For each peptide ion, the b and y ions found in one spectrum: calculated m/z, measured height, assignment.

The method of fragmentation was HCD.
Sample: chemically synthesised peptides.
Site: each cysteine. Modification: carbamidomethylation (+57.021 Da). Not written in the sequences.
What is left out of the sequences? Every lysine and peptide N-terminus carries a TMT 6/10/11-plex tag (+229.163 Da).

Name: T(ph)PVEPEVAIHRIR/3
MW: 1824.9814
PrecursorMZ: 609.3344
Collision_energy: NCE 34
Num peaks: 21
175.1190 35 y1
288.2030 6 y2
291.1852 6 y4++
347.7272 5 y5++
383.2458 6 y6++
411.1842 56 b1
432.7800 42 y7++
444.3041 4 y3
545.8276 87 y9++
581.3630 10 y4
607.3054 9 b3
610.3489 13 y10++
659.8831 6 y11++
694.4471 4 y5
708.4095 100 y12++
736.3480 18 b4
765.4842 7 y6
769.9001 4 b11++
826.4421 2 b12++
962.4434 5 b6
1090.6479 6 y9

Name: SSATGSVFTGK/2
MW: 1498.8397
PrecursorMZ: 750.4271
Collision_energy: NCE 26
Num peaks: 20
317.2022 35 b1
376.2757 54 y1
404.2343 27 b2
433.2972 69 y2
475.2714 54 b3
534.3448 60 y3
576.3190 49 b4
633.3405 18 b5
681.4133 100 y4
720.3726 51 b6
780.4817 35 y5
819.4410 80 b7
867.5137 24 y6
924.5352 48 y7
966.5094 51 b8
1025.5829 61 y8
1067.5570 33 b9
1096.6200 33 y9
1124.5785 16 b10
1183.6520 35 y10

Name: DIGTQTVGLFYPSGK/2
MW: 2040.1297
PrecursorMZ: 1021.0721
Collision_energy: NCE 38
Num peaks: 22
345.1971 80 b1
376.2757 17 y1
433.2972 23 y2
458.2812 24 b2
515.3027 18 b3
520.3292 7 y3
616.3503 15 b4
617.3820 100 y4
744.4089 19 b5
780.4453 22 y5
845.4566 17 b6
927.5137 12 y6
944.5250 9 b7
1001.5465 17 b8
1040.5978 3 y7
1097.6193 12 y8
1114.6306 12 b9
1196.6876 3 y9
1261.6990 7 b10
1297.7354 2 y10
1424.7623 2 b11
1425.7939 1 y11

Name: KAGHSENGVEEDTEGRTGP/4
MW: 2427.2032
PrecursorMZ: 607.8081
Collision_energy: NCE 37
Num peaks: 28
116.0706 7 y1
173.0921 7 y2
274.1397 3 y3
284.8534 4 b4+++
313.8640 5 b5+++
356.8783 10 b6+++
358.2470 5 b3++
394.8926 21 b7+++
413.8997 71 b8+++
426.7764 22 b4++
430.2408 13 y4
446.9225 4 b9+++
470.2924 10 b5++
487.2623 43 y5
489.9367 6 b10+++
534.8137 22 b6++
587.4281 3 b1
591.8352 30 b7++
616.3049 25 y6
620.3459 100 b8++
669.8801 28 b9++
717.3526 30 y7
734.4014 19 b10++
798.9227 4 b11++
832.3795 23 y8
856.4362 5 b12++
961.4221 13 y9
1090.4647 17 y10

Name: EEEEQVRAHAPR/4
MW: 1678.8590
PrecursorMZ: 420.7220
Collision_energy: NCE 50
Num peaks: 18
136.5895 2 y2++
175.1190 82 y1
240.6375 8 y4++
272.1717 46 y2
276.1561 2 y5++
343.2088 30 y3
354.2066 2 y6++
359.2128 100 b1
403.7408 4 y7++
467.7701 1 y8++
470.2388 6 b10+++
480.2677 15 y4
488.2554 53 b2
551.3049 17 y5
617.2980 14 b3
746.3406 5 b4
874.3992 4 b5
973.4676 2 b6

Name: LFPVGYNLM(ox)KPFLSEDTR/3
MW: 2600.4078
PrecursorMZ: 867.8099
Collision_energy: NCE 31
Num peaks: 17
175.1190 3 y1
276.1666 100 y2
343.2543 26 b1
391.1936 3 y3
490.3227 35 b2
607.2682 3 y5
661.3693 3 y9++
686.4438 6 b4
743.4653 6 b5
819.4781 15 b10++
906.5287 3 b6
964.4734 21 y8
998.0807 3 b13++
1020.5716 6 b7
1056.5535 21 y16++
1130.0876 9 y17++
1163.6315 38 b16++

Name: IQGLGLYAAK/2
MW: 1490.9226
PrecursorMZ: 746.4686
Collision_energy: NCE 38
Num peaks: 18
343.2543 100 b1
376.2757 69 y1
447.3128 41 y2
471.3128 45 b2
518.3500 41 y3
528.3343 37 b3
641.4184 25 b4
681.4133 39 y4
698.4398 37 b5
794.4974 10 y5
811.5239 35 b6
851.5188 37 y6
964.6029 8 y7
974.5872 22 b7
1021.6243 23 y8
1045.6244 19 b8
1116.6615 13 b9
1149.6830 22 y9

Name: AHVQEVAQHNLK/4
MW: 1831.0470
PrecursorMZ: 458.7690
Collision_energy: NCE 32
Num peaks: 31
219.6367 19 b2++
269.1710 6 b3++
301.2073 19 b1
302.2050 3 y3++
333.2003 28 b4++
370.7345 20 y4++
376.2757 56 y1
397.7216 51 b5++
410.5578 6 b9+++
434.7637 2 y5++
438.2662 100 b2
447.2558 33 b6++
448.5721 11 b10+++
470.2823 10 y6++
482.7743 20 b7++
489.3598 47 y2
519.8165 9 y7++
537.3347 29 b3
546.8036 11 b8++
584.3378 14 y8++
603.4027 52 y3
648.3671 6 y9++
665.3932 4 b4
740.4617 12 y4
766.4308 1 y11++
794.4358 4 b5
868.5202 2 y5
893.5042 2 b6
939.5573 2 y6
964.5413 5 b7
1092.6000 2 b8

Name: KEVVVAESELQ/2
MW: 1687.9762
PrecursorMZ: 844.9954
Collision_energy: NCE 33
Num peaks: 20
147.0764 22 y1
260.1605 19 y2
476.2351 2 y4
507.3416 30 b5++
542.8602 25 b6++
587.4281 3 b1
607.3815 48 b7++
650.8975 42 b8++
676.3148 1 y6
715.4188 100 b9++
716.4707 5 b2
771.9608 27 b10++
815.5391 7 b3
914.6075 11 b4
1013.6760 10 b5
1084.7130 7 b6
1213.7556 7 b7
1300.7877 2 b8
1429.8303 6 b9
1542.9143 1 b10

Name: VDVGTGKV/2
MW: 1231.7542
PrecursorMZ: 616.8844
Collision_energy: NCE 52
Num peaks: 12
329.2386 28 b1
444.2656 100 b2
475.3441 4 y2
532.3656 6 y3
543.3340 7 b3
600.3555 8 b4
633.4133 2 y4
690.4348 7 y5
701.4031 2 b5
758.4246 2 b6
789.5032 3 y6
904.5301 1 y7

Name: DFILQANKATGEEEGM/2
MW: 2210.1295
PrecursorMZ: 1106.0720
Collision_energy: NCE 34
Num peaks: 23
150.0583 4 y1
207.0798 2 y2
345.1971 100 b1
492.2656 85 b2
605.3496 83 b3
694.9188 27 b8++
718.4337 50 b4
730.4373 23 b9++
780.9611 17 b10++
809.4719 8 b11++
846.4922 37 b5
873.9932 21 b12++
917.5294 17 b6
938.5145 19 b13++
1003.0358 17 b14++
1031.5723 19 b7
1180.5718 8 y9
1294.6146 12 y10
1365.6517 12 y11
1388.8302 4 b8
1493.7103 8 y12
1606.7944 6 y13
1719.8784 2 y14